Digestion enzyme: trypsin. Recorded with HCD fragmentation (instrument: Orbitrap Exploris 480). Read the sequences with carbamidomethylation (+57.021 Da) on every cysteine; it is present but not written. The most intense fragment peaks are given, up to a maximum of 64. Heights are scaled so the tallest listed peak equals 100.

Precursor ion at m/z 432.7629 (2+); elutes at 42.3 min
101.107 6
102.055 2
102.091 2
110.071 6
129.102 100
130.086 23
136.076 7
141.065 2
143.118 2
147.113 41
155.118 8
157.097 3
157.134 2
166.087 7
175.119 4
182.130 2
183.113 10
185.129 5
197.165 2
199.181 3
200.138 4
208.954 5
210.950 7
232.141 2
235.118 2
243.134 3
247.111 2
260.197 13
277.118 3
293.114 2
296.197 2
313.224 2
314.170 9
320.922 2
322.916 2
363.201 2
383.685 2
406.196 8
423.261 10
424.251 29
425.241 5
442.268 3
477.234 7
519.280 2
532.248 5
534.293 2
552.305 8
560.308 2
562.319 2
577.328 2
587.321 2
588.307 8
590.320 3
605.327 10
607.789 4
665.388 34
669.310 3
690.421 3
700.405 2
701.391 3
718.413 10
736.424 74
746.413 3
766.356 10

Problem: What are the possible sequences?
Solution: KALEYLK (very high, 98%)

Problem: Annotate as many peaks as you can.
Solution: 129.102: y1-18; 736.424: y6; 147.113: y1; 665.388: y5; 424.251: precursor-17(2+); 130.086: y1-17; 260.197: y2; 423.261: y3; 605.327: b5; 718.413: b6; 183.113: b2-17; 314.170: internal-ALE; 552.305: y4; 588.307: b5-17; 406.196: internal-LEY; 136.076: Imm-Y; 477.234: internal-ALEY; 101.107: a1; 425.241: b4-17; 185.129: internal-AL; 200.138: b2; 690.421: a6; 442.268: b4; 701.391: b6-17; 243.134: internal-LE; 519.280: internal-LEYL; 534.293: y4-18; 182.130: b2-18; 296.197: b3-17; 157.134: internal-AL-28; 587.321: b5-18; 313.224: b3; 102.055: Imm-E; 293.114: internal-EY; 700.405: b6-18

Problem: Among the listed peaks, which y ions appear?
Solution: y1, y2, y3, y4, y5 and y6.

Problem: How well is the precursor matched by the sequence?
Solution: Calculated m/z 432.7631 implies an error of -0.5 ppm.

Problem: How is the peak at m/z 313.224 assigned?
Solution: The ion b3 accounts for m/z 313.224: the first 3 residues (KAL), charge 1+.

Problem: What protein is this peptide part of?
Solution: Large ribosomal subunit protein bL20 (rplT, Q1MMP4, Rhizobium johnstonii), residues 115 to 121 (not unique: other genes encoding it, 14).